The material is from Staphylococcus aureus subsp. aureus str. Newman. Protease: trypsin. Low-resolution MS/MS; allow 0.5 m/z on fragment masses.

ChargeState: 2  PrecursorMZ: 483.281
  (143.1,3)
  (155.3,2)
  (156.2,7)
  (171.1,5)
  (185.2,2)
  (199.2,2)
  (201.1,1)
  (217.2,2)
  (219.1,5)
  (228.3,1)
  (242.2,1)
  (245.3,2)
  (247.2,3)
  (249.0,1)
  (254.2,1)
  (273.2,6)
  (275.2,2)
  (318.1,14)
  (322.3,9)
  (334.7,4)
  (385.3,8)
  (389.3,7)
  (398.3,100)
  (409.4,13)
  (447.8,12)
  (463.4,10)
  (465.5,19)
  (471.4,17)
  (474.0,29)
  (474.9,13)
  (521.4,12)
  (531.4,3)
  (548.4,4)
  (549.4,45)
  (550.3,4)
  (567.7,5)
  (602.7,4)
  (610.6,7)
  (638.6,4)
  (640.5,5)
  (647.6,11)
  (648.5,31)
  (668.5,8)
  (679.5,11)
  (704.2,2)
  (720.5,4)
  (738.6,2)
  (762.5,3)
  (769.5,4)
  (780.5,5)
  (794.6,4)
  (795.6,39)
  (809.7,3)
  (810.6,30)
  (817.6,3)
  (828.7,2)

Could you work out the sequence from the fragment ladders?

Precursor neutral mass is 964.547 Da (m/z 483.281, charge state 2+).

y series from the C-terminal end, starting value H2O + H+ (19.018):
y1 156.2: +137.2 = H
y ion 322.3: +166.1 = residues left unassigned
y ion 549.4: +227.1 = a gap (could be A + R, or K/Q + V, or L/I + N, in either order)
y ion 648.5: +99.1 = V
y ion 795.6: +147.1 = F
Delta mass, final y ion to intact peptide (MH+): 170.0 = a gap (could be A + V, or G + L/I, in either order)

b ladder from the N-terminus, baseline proton = 1.007:
b2 171.1: +170.1 = a gap (could be A + V, or G + L/I, in either order)
b3 318.1: +147.0 = F
b5 531.4: +213.3 = a gap (could be G + R, or N + V, in either order)
b ion 810.6: +279.2 = residues left unassigned
MH+ less water exceeds the last b ion by 136.9, corresponding to H

Across the two ladders, b 531.4 to the complement of y 549.4: 114.2 = N
Across the two ladders, b 531.4 to the complement of y 322.3: 112.9 = L/I

Sequence with mass gaps: [gap 170.1]FVNL[gap 166.1]H. Leu and Ile weigh the same, so both are written L.

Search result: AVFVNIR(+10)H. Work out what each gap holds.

- AV: calculated 170.106, observed 170.1
- R(+10): calculated 166.109, observed 166.1
The whole peptide comes to 964.548 Da, against 964.547 measured.

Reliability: confident, 99%
Ions assigned: 398.3 y6²⁺ | 549.4 y4 | 795.6 y6 | 648.5 y5 | 810.6 b7 | 318.1 b3 | 447.8 y7²⁺ | 322.3 y2 | 389.3 a4 | 156.2 y1 | 171.1 b2 | 550.3 y4+i | 531.4 b5 | 143.1 a2 | 275.2 y4²⁺